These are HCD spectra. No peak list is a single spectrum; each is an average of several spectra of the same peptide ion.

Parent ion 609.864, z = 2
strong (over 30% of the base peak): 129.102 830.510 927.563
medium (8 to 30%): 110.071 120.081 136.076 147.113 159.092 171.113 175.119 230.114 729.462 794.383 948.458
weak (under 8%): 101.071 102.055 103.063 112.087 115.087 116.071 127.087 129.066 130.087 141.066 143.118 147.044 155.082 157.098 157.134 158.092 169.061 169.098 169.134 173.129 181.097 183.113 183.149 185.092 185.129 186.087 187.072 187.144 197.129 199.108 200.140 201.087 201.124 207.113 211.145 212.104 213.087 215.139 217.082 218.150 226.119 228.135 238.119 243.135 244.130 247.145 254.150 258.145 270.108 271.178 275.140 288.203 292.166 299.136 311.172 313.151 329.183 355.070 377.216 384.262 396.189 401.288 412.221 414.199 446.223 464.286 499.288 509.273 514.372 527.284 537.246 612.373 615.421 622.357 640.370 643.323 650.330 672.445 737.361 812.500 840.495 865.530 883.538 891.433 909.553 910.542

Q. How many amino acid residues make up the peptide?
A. The peptide is 11 residues long.

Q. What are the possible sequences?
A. YKPTGGTILLR
ID confidence: 0.99

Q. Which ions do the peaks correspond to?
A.
175.119	y1
288.203	y2
401.288	y3
514.372	y4
615.421	y5
672.445	y6
729.462	y7
830.510	y8
927.563	y9
464.286	y9^2
292.166	b2
158.092	y1-NH3
271.178	y2-NH3
384.262	y3-NH3
812.500	y8-H2O
909.553	y9-H2O
910.542	y9-NH3
275.140	b2-NH3
313.151	PTGG internal
329.183	GGTI internal
414.199	PTGGT internal
527.284	PTGGTI internal
112.087	imm(R-NH3)
136.076	imm(Y)

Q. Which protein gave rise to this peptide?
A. High-affinity branched-chain amino acid transport ATP-binding protein LivG (livG, P0A9S7), residues 55 to 65.

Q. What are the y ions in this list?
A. y1, y2, y3, y4, y5, y6, y7, y8 and y9.

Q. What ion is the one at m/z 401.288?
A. Assignment for m/z 401.288: y3, i.e. the last 3 residues (LLR), charge 1+.